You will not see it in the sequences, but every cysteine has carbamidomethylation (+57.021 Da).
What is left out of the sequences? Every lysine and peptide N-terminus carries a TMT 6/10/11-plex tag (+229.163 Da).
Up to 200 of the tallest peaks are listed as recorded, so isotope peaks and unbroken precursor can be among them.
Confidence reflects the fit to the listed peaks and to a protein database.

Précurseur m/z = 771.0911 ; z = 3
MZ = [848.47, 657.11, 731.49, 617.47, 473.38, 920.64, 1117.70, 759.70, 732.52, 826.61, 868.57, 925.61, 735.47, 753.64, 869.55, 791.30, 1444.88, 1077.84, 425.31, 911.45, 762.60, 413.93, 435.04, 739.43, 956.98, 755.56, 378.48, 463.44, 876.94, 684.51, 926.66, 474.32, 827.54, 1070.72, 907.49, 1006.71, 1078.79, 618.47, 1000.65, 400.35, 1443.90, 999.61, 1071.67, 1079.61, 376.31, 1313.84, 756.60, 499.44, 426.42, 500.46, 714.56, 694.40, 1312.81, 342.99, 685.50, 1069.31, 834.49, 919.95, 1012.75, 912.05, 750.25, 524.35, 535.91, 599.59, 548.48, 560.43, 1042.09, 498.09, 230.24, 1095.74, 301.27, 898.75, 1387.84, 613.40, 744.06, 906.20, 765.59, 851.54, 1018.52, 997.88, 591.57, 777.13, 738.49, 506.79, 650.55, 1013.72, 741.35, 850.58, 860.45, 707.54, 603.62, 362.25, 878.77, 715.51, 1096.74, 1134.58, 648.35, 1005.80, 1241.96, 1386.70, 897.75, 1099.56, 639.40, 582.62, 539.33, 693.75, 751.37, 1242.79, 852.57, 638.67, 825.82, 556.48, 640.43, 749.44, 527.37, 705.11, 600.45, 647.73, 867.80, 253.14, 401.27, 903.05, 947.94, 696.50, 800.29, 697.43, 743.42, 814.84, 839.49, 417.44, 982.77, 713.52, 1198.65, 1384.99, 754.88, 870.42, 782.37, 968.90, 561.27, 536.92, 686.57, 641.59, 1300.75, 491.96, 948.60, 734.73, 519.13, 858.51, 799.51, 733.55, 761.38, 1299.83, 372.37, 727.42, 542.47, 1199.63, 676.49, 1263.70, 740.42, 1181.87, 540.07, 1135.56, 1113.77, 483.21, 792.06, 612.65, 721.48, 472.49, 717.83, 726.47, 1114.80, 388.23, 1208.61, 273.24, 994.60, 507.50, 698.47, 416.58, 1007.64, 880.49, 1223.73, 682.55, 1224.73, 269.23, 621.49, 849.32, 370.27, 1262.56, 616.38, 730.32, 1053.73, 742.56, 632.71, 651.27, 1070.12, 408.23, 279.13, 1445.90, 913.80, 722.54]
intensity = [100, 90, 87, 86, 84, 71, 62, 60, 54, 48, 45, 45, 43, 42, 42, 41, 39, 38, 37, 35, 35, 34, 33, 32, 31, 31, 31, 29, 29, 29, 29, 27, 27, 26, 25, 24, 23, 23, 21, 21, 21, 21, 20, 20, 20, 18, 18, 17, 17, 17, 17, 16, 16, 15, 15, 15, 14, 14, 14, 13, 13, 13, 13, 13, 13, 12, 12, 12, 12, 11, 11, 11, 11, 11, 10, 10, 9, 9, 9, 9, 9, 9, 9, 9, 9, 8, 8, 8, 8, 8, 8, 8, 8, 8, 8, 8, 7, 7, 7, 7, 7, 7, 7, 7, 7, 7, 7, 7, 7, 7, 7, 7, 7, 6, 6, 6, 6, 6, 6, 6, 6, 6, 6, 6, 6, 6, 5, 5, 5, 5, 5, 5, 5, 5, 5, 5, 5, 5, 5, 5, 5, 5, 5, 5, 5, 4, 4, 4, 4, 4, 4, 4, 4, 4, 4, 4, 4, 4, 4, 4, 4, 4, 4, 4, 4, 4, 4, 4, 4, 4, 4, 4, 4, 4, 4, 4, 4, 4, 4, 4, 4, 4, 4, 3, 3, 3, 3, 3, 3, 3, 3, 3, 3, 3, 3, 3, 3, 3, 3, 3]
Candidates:
* AVVGGAAAVSTQAMHNGSPK: 0.99
Mods: only the fixed ones
Precursor mass error: -0.2 ppm
Intensity explained: 42%
Backbone bonds with an ion: 19 of 19
Source protein: Leucine-rich repeat and calponin homology domain-containing protein 4 (LRCH4, O75427)
Measured neutral mass: 2310.251 Da
Residues the ladder does not order: none
Marked peaks:
b(13) 2+: 657.11
y(5): 731.49
y(4): 617.47
y(2): 473.38
y(5) isotope: 732.52
b(8): 826.61
y(6): 868.57
b(9): 925.61
b(15) 2+: 791.30
y(6) 2+: 435.04
y(18) 2+: 956.98
b(7): 755.56
b(6): 684.51
b(9) isotope: 926.66
y(2) isotope: 474.32
b(8) isotope: 827.54
y(8): 1070.72
y(4) isotope: 618.47
b(2): 400.35
b(14): 1443.90
y(7): 999.61
y(8) isotope: 1071.67
y(1): 376.31
b(7) isotope: 756.60
b(3): 499.44
b(13): 1312.81
b(6) isotope: 685.50
b(18) 2+: 919.95
b(10): 1012.75
y(8) 2+: 535.91
b(11)-H2O 2+: 548.48
y(3): 560.43
b(10)-H2O 2+: 498.09
b(11)-H2O: 1095.74
b(1): 301.27
b(5): 613.40
y(6)-NH3: 851.54
b(10) 2+: 506.79
y(10) 2+: 650.55
b(10) isotope: 1013.72
b(11)-H2O isotope: 1096.74
y(11): 1386.70
y(6)-NH3 isotope: 852.57
b(4): 556.48
b(2) isotope: 401.27
y(12) 2+: 743.42
y(9): 1198.65
y(3) isotope: 561.27
y(10): 1299.83
a(2): 372.37
y(9) isotope: 1199.63
b(11): 1113.77
a(1): 273.24

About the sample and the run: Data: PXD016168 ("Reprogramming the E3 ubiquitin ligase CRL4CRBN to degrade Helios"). organism=Homo sapiens. Recorded for this sample: run type: fraction series; strain: Jurkat; material: cells; health: T-cell acute lymphoblastic leukemia cell line; time: 4 hours; tmt channels: vehicle (DMSO) x3, ALV1 1 µM, ALV2 1 µM; fraction: 20. Protease used: trypsin. Instrument: Orbitrap Fusion Lumos, CID. Fragment masses are of low resolution, good to about 0.5 m/z.